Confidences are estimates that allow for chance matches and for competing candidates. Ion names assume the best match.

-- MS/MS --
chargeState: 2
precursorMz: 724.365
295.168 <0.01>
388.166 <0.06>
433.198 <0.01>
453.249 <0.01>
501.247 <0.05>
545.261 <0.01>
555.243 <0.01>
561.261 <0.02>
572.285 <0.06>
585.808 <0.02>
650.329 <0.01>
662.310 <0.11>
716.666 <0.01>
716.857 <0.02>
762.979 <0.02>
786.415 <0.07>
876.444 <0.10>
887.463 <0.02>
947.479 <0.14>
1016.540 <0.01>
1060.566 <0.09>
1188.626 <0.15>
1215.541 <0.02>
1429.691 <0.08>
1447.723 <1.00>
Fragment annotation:
388.166: b(3)
433.198: y(3)
501.247: b(4)
561.261: y(4)
572.285: b(5)
585.808: y(9)-H2O++
650.329: y(10)-NH3++
662.310: y(5)
786.415: b(6)
876.444: y(6)
887.463: b(7)
947.479: y(7)
1060.566: y(8)
1188.626: y(9)
1447.723: precursor
Assignment: MQQLAK[hydroxyisobutyryl]TQEER 90%
Modified residues: hydroxyisobutyrylation on K6 | Monoisotopic mass: 1446.7137 Da | Share of listed intensity explained: 90% | Cleavages seen: 7 of 10 | Species: Mus musculus | Neutral mass: 1446.715 Da

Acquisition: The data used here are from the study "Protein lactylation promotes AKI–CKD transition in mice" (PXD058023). Origin (species): Mus musculus. Sample details: material: kidney. The protein sample was treated with trypsin for digestion. Instrument = timsTOF Pro. Fragment peaks have been charge-reduced to 1+ wherever their charge could be determined.